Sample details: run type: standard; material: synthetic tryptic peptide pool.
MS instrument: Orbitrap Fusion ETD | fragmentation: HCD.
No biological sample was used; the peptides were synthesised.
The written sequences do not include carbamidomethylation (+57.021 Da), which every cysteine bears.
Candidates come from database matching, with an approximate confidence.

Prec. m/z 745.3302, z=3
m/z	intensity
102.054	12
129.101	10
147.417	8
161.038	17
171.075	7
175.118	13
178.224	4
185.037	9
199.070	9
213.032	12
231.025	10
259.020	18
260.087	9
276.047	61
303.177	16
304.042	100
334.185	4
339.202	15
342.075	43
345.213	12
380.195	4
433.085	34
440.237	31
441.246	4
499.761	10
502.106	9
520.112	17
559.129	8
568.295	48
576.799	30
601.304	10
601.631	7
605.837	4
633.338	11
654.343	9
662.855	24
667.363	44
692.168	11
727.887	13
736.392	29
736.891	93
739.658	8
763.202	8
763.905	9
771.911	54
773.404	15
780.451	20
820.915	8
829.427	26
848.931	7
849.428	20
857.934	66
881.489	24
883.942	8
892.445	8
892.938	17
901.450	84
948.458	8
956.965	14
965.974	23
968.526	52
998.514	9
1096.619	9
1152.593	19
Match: no peptide assigned